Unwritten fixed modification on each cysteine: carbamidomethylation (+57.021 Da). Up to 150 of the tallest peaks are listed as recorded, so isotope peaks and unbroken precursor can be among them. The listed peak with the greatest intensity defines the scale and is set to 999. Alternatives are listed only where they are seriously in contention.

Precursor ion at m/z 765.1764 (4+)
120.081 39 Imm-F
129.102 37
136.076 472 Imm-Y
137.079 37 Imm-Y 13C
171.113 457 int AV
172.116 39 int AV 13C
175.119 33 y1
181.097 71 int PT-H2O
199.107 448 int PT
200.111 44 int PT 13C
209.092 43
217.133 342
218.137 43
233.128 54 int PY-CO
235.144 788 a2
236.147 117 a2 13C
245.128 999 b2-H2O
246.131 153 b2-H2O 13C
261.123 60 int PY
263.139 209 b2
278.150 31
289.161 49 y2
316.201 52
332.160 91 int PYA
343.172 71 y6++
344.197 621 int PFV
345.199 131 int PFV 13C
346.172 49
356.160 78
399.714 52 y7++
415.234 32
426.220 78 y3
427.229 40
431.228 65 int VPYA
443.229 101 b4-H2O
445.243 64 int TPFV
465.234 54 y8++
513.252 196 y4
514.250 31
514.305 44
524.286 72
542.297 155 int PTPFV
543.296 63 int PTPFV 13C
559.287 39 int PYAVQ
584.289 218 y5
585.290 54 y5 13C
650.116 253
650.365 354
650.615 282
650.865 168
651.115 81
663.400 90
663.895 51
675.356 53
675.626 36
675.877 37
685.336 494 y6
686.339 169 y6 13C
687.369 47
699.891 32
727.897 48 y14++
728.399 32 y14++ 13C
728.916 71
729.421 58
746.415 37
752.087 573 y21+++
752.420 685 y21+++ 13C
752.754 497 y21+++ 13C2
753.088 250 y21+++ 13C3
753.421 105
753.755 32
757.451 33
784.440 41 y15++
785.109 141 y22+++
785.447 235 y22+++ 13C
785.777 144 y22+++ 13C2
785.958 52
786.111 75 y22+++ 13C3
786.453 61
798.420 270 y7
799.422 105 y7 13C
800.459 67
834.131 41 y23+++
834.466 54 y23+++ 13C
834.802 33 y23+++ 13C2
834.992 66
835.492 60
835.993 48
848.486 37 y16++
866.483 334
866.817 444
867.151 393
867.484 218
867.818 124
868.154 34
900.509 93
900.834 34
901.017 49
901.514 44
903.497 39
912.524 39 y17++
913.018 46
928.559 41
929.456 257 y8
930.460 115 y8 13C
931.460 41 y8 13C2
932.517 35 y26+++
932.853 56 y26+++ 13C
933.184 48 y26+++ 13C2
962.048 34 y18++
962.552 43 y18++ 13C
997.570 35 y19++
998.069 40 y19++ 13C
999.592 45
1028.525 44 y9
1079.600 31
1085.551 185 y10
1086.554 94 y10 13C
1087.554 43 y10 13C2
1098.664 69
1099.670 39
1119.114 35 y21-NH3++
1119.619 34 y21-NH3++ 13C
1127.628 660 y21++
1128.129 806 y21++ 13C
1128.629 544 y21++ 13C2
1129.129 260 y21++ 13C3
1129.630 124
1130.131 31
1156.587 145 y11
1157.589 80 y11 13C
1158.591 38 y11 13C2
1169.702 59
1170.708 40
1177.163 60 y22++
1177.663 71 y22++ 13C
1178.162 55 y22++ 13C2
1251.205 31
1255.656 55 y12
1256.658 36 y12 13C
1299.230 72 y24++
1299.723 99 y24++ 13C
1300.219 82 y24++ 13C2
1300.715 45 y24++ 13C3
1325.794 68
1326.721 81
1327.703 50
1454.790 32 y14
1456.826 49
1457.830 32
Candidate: YVPTPFVPYAVQKLKAVAGVMITASHNR
Est. probability: 99%
PTMs: none | Molecular formula: C142H225N37O36S | Explained intensity: 72% | Cleavages seen: 23 of 27 | Source protein: Glucose 1,6-bisphosphate synthase (PGM2L1, Q6PCE3) | Protein positions: 151-178 | Taxon: Homo sapiens | Measured neutral mass: 3056.676 Da

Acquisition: The sample under study is from Homo sapiens. The proteins were cleaved with trypsin. Fragment ions were generated by HCD.